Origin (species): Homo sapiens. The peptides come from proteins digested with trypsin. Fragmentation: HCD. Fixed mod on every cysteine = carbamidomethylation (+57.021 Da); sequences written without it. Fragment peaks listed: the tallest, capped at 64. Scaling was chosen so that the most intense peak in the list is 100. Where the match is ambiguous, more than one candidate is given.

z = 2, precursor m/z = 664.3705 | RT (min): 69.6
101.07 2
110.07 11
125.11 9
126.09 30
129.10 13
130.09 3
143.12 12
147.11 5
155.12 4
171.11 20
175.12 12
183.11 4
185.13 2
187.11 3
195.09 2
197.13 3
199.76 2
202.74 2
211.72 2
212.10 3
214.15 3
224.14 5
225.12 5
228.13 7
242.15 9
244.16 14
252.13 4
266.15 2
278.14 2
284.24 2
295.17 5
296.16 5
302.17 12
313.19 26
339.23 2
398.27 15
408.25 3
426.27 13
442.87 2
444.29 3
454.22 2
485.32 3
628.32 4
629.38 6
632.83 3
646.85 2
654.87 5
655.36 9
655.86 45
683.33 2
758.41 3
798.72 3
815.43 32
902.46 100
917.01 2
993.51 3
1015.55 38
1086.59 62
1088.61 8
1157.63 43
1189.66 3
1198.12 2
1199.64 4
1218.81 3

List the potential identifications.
{"(ac)-KAAISGENAGLVR": "high, 99%"}

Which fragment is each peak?
143.12 -> a(1); 171.11 -> b(1); 175.12 -> y(1); 185.13 -> internal-AI; 214.15 -> a(2); 224.14 -> b(2)-H2O; 225.12 -> b(2)-NH3; 242.15 -> b(2); 295.17 -> b(3)-H2O; 296.16 -> b(3)-NH3; 313.19 -> b(3); 398.27 -> a(4); 426.27 -> b(4); 444.29 -> y(4); 655.36 -> parent-H2O^2; 655.86 -> parent-NH3^2; 758.41 -> y(7); 815.43 -> y(8); 902.46 -> y(9); 1015.55 -> y(10); 1086.59 -> y(11); 1157.63 -> y(12)

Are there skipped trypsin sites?
The enzyme failed to cut after K1, giving a count of 1.